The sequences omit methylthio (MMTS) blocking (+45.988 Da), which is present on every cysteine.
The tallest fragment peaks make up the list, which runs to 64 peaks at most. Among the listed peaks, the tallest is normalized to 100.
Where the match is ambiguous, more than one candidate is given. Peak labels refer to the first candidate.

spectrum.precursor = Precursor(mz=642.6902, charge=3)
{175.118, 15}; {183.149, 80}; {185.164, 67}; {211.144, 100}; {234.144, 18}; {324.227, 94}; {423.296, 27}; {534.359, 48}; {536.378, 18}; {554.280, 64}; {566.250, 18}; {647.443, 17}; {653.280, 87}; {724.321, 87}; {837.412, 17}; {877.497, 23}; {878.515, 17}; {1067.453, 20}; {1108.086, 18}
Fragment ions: y2 +SK 234.144; y4 +W[+31.9898]N 566.250; y5 +S 653.280; y6 +A 724.321; y7 +L 837.412; y9 +DD 1067.453; b4 423.296; b5 +L 536.378; a2 185.164; int. LP-CO 183.149; int. LP 211.144; int. LPI 324.227; int. PILPL 534.359; int. PLIDD 554.280; int. PILPLI 647.443
Candidate: VLPILPLIDDLASW[+31.9898]NSK, good, 85%; alternatively anything else, speculative, 15%
Error: -1.1 ppm
Explained intensity: 91%
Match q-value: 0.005

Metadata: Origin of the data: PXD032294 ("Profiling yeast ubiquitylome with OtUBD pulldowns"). In terms of species, the sample is from Saccharomyces cerevisiae. Recorded for this sample: material: whole cell lysate, affinity pulldown eluate; medium: YPD; time: mid-exponential phase. Digest: trypsin. Instrument of acquisition: Q Exactive.